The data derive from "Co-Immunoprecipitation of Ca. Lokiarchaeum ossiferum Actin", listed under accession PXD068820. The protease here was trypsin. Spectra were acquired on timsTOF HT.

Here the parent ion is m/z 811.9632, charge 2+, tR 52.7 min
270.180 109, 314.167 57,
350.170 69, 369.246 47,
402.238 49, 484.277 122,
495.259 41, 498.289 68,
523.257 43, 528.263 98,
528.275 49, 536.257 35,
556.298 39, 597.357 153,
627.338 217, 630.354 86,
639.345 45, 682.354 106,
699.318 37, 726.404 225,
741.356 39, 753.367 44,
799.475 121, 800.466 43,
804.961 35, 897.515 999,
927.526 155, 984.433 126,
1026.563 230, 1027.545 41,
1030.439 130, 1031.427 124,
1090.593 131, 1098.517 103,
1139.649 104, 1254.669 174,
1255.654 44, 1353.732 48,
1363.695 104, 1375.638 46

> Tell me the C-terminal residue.
Arginine (R)

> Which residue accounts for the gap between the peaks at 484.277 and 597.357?
Gap: 113.080 | Match: leucine or isoleucine (L/I) | Residue mass: 113.084

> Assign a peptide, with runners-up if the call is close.
AVVVDLEPAVVENIR [firm]

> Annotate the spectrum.
630.354 is y5, 800.466 is y7, 897.515 is y8, 1026.563 is y9, 1139.649 is y10, 1254.669 is y11, 1353.732 is y12, 270.180 is b3, 369.246 is b4, 484.277 is b5, 597.357 is b6, 726.404 is b7

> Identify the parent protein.
Tubulin-like protein CetZ (NEF87_000710, A0ABY6HLN7), residues 60 to 74.

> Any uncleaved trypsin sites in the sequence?
No missed cleavages.

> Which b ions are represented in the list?
b3, b4, b5, b6 and b7.

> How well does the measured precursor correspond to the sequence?
A theoretical m/z of 811.9592 puts the error at +4.9 ppm.